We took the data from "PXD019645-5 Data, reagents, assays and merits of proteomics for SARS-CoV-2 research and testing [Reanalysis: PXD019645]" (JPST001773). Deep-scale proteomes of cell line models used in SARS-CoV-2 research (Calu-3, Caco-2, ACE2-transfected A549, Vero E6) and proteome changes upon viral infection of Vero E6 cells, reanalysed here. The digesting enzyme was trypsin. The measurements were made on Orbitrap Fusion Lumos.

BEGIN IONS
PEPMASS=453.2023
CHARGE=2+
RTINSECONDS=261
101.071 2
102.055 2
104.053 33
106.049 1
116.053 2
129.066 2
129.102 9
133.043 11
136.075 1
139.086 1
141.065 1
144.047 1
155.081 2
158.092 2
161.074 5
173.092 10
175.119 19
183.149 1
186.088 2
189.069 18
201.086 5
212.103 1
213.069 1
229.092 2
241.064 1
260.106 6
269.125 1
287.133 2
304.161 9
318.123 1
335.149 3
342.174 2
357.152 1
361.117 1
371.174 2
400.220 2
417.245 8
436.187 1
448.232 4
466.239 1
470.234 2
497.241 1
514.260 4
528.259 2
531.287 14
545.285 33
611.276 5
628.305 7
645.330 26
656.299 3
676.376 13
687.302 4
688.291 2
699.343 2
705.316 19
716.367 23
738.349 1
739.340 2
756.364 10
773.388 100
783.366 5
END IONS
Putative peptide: AEC(cam)PLC(cam)R
Match confidence: very strong, 98%
Mods: carbamidomethylation on C3 and carbamidomethylation on C6
Molecular formula: C35H60N12O12S2
Calculated mass: 904.3895 Da
Intensity explained: 26%
Residues whose order the peaks leave open: A1-E2
Peak labels:
y1	175.119
y2	335.149
y3	448.232
y4	545.285
y5	705.316
b2	201.086
b3	361.117
y1-17	158.092
y2-17	318.123
y4-17	528.259
y5-17	688.291
a2	173.092
internal C(cam)PL	371.174
imm E	102.055
imm C(cam)	133.043